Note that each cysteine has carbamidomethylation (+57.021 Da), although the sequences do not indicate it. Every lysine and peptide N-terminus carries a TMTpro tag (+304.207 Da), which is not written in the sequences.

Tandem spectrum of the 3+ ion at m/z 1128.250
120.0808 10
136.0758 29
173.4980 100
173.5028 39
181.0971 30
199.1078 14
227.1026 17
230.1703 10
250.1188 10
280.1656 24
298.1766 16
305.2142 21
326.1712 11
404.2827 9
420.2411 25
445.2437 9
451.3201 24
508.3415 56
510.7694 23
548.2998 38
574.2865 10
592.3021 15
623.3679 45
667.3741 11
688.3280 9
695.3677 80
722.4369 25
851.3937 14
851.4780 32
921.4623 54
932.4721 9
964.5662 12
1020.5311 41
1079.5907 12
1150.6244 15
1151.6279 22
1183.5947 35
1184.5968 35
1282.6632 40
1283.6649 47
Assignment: DQFPEVYVPTVFENYVADIEVDGK with an M+1 precursor (fairly confident, 90%)
PTMs: only the fixed ones; Molecular formula: C144[13C]14H235N29[15N]4O48; Bonds covered: 15 of 23; Precursor neutral mass: 3381.728 Da (M+1 peak); Residues whose order the peaks leave open: P4-E5, P9-V16
Fragment matches: 120.0808 = imm(F); 136.0758 = imm(Y); 181.0971 = PT-H2O internal; 199.1078 = PT internal; 227.1026 = PE internal; 280.1656 = VPT-H2O internal; 298.1766 = VPT internal; 305.2142 = whole tag; 326.1712 = PEV internal; 420.2411 = b1; 445.2437 = PTVF internal; 451.3201 = y1; 508.3415 = y2; 548.2998 = b2; 574.2865 = PTVFE internal; 623.3679 = y3; 667.3741 = a3; 688.3280 = PTVFEN internal; 695.3677 = b3; 722.4369 = y4; 851.4780 = y5; 921.4623 = b5; 964.5662 = y6; 1020.5311 = b6; 1079.5907 = y7; 1150.6244 = y8; 1151.6279 = y8 M+1; 1183.5947 = b7; 1184.5968 = b7 M+1; 1282.6632 = b8; 1283.6649 = b8 M+1

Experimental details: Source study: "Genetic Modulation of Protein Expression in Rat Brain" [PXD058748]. Derived from Rattus norvegicus. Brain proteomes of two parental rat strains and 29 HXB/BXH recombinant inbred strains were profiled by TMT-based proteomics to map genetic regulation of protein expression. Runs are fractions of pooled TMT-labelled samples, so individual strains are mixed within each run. Sample conditions: material: whole brain. The sample was digested using trypsin. Fragmentation: HCD; instrument: Orbitrap Fusion.